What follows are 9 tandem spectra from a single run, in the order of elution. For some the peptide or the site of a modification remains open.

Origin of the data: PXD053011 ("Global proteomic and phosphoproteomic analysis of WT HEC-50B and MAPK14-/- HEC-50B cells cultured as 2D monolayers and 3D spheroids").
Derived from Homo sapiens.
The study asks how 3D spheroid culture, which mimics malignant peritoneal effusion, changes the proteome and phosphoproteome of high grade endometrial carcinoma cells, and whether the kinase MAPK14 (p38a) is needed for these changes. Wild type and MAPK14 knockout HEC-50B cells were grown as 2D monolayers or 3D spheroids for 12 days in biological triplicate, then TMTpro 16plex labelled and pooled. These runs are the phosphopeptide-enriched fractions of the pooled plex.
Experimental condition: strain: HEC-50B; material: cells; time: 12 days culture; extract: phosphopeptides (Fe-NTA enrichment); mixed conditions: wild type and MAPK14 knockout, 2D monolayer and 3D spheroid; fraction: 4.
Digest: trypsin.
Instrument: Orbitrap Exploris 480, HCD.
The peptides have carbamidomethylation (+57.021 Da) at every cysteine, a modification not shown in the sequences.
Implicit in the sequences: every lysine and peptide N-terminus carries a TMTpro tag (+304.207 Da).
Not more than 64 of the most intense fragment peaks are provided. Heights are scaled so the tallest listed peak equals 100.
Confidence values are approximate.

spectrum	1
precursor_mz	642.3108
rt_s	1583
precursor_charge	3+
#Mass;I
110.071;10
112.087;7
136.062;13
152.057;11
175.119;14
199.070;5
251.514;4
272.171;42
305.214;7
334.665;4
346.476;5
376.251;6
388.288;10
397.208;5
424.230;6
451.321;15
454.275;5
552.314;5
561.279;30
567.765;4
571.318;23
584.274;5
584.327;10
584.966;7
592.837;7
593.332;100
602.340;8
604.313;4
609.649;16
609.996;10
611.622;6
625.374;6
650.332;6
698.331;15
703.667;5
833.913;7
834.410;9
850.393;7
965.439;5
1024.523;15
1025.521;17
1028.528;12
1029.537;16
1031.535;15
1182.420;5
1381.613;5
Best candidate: unknown

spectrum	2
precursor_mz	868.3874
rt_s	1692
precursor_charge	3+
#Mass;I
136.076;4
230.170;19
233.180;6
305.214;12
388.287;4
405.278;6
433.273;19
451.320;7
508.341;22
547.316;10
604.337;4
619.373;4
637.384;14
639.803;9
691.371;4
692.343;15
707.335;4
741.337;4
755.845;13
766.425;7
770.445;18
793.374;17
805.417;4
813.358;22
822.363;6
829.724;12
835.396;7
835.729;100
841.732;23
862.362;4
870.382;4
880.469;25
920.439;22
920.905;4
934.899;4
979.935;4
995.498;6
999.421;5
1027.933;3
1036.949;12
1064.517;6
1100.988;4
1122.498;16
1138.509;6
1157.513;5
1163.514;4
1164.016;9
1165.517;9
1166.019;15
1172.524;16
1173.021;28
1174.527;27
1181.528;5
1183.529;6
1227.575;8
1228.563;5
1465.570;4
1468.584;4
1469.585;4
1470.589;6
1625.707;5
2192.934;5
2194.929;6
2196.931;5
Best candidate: QNGSNDSDRYS[Phospho]DNEEGK, 0.99
Ion assignments: 835.729 is precursor-H3PO4 3+ | 880.469 is y5 | 920.439 is b6 | 508.341 is y2 | 813.358 is b12-H3PO4 2+ | 433.273 is b1 | 793.374 is y11-H3PO4 2+ | 1122.498 is b8 | 692.343 is y9-H3PO4 2+ | 637.384 is y3 | 755.845 is b11-H3PO4 2+ | 305.214 is whole tag | 1036.949 is y16-H3PO4 2+ | 547.316 is b2 | 639.803 is b9 2+ | 1227.575 is y8-H3PO4 | 451.320 is y1 | 766.425 is y4 | 405.278 is a1 | 995.498 is y6 | 1064.517 is y7-H3PO4 | 999.421 is b15-H3PO4 2+ | 1625.707 is b12-H3PO4 | 604.337 is b3 | 979.935 is y15-H3PO4 2+ | 691.371 is b4 | 741.337 is y9 2+ | 870.382 is b13-H3PO4 2+ | 934.899 is b14-H3PO4 2+ | 619.373 is y3-H2O | 136.076 is immonium Y | 805.417 is b5 | 1027.933 is b16-H3PO4 2+

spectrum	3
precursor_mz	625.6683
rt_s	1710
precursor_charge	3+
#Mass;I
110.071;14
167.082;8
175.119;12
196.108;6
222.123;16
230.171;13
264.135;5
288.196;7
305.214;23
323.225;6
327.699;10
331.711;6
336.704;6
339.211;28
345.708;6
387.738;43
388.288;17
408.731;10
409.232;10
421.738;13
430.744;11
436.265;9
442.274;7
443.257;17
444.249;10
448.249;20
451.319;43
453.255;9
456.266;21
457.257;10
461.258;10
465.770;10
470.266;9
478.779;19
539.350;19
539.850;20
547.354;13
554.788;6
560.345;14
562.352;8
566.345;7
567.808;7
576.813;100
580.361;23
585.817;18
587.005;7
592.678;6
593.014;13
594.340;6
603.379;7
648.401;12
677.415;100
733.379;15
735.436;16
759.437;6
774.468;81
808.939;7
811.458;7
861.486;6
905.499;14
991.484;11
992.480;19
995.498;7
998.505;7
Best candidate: QIGHPS[Phospho]PPPEK, 0.40 or something unlisted, 0.60
Ion assignments: 677.415 is y3 | 774.468 is y4 | 451.319 is y1 | 387.738 is y4 2+ | 339.211 is y3 2+ | 305.214 is whole tag | 580.361 is y2 | 110.071 is immonium H | 593.014 is precursor-H3PO4 3+ | 436.265 is y5 2+ | 562.352 is y2-H2O | 603.379 is b3

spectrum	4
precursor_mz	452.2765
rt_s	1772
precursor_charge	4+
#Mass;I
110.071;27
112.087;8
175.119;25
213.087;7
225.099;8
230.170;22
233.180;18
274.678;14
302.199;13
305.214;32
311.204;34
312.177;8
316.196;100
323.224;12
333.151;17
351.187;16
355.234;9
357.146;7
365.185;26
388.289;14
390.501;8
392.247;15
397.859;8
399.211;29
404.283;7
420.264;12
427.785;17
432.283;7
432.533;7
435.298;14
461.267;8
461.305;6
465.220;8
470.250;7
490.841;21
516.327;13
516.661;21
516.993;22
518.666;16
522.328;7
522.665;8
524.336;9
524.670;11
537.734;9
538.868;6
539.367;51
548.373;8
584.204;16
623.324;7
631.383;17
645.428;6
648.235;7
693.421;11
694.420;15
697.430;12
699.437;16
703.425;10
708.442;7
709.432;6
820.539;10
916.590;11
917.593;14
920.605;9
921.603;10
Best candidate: SRT[Phospho]PPKK, 0.50 or something unlisted, 0.50
Ion assignments: 316.196 is b3-H3PO4 2+ | 539.367 is y4 2+ | 305.214 is whole tag | 365.185 is b3 2+ | 490.841 is y3 2+ | 427.785 is precursor-H3PO4 4+ | 631.383 is b3-H3PO4 | 392.247 is b1 | 274.678 is b2 2+ | 112.087 is immonium R-NH3

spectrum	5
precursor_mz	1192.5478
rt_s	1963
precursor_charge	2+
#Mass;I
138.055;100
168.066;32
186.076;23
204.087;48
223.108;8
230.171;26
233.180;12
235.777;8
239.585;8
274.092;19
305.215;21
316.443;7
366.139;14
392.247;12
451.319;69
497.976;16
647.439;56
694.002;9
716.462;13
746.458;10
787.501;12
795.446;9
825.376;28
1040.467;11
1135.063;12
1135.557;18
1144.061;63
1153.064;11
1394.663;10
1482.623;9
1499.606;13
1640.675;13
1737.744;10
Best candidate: SCGTDSQSENEAS[Phospho]PVK, 0.90
Ion assignments: 451.319 is y1 | 647.439 is y3 | 825.376 is b5 | 305.215 is whole tag | 1499.606 is b11 | 716.462 is y4-H3PO4 | 787.501 is y5-H3PO4 | 392.247 is b1 | 1040.467 is b7

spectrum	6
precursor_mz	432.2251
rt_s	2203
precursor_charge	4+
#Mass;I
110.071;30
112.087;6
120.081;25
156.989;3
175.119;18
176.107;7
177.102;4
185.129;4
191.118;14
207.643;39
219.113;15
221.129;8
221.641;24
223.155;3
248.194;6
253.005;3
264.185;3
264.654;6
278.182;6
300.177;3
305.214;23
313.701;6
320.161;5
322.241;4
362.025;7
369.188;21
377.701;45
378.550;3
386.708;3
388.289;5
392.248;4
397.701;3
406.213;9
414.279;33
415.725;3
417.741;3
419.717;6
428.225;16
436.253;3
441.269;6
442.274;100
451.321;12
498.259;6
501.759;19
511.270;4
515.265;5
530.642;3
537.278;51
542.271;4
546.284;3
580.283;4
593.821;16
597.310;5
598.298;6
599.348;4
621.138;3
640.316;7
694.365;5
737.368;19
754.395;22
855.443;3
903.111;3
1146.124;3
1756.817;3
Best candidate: HIAFTPES[Phospho]QRR, 0.65 or something unlisted, 0.35
Ion assignments: 442.274 is b1 | 537.278 is y9-H3PO4 2+ | 377.701 is y6-H3PO4 2+ | 414.279 is a1 | 110.071 is immonium H | 120.081 is immonium F | 221.641 is b1 2+ | 305.214 is whole tag | 754.395 is y6-H3PO4 | 501.759 is y8-H3PO4 2+ | 175.119 is y1 | 428.225 is y7-H3PO4 2+ | 593.821 is y10-H3PO4 2+ | 219.113 is AF internal | 191.118 is AF-CO internal | 313.701 is b3 2+ | 112.087 is immonium R-NH3 | 278.182 is b2 2+ | 264.654 is y4-H3PO4 2+ | 441.269 is y3-H2O | 320.161 is AFT internal | 185.129 is IA internal | 855.443 is y7-H3PO4

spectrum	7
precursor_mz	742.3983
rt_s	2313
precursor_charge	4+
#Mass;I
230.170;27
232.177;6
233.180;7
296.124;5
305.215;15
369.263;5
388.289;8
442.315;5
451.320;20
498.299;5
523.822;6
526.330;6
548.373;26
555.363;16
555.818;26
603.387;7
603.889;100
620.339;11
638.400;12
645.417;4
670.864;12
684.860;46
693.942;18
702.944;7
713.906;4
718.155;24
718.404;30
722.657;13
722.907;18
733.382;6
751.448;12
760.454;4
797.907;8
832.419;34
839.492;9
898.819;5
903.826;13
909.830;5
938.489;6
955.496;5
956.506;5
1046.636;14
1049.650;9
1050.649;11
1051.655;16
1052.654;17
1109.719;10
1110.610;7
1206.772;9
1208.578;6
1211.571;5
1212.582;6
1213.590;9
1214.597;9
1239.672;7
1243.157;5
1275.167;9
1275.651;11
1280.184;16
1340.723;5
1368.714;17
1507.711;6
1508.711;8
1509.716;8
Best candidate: HIFPASRWEAY[Phospho]DPEKK, 0.35 or HIFPAS[Phospho]RWEAYDPEKK, 0.25 or something unlisted, 0.40
Same sequence; the site is what is uncertain.
Ion assignments under the best match: 451.320 is y1 | 555.363 is b2 | 305.215 is whole tag | 1109.719 is y4 | 442.315 is y2 2+

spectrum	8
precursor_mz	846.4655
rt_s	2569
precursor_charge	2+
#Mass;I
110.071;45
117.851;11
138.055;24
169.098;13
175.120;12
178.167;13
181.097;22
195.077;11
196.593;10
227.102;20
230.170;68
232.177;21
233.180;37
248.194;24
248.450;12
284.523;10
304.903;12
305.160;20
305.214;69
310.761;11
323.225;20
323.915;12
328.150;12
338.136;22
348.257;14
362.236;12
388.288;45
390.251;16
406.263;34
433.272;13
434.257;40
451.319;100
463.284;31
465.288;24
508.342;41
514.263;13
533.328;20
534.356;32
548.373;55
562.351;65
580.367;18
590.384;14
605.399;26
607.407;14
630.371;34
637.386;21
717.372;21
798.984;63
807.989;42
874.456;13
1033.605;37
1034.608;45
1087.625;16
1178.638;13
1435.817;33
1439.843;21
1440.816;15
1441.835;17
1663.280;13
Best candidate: TGVPS[Phospho]TASVGK, 0.50 or TGVPSTAS[Phospho]VGK, 0.25 or TGVPST[Phospho]ASVGK, 0.20
Same sequence; the site is what is uncertain.
Ion assignments under the best match: 451.319 is y1 | 305.214 is whole tag | 562.351 is b3 | 508.342 is y2 | 406.263 is b1 | 534.356 is a3 | 463.284 is b2 | 607.407 is y3 | 590.384 is y3-NH3

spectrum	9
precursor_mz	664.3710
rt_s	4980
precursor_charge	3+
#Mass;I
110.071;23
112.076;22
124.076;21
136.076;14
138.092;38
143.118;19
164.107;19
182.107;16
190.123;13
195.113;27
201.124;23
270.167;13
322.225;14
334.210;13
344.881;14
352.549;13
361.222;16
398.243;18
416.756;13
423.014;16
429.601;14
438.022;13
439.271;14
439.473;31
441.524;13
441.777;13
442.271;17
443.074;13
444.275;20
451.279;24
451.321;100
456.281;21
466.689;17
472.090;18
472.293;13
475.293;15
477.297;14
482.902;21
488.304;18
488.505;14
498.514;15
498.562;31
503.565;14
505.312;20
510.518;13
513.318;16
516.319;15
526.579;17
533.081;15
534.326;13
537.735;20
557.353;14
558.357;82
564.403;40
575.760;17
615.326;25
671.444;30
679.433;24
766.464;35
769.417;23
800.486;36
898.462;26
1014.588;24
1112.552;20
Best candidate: AS[Phospho]LIEVDLSDLK, 0.99
Ion assignments: 451.321 is y1 | 558.357 is b3-H3PO4 | 564.403 is y2 | 800.486 is b5-H3PO4 | 766.464 is y4 | 671.444 is b4-H3PO4 | 898.462 is b5 | 1014.588 is b7-H3PO4 | 679.433 is y3 | 769.417 is b4 | 1112.552 is b7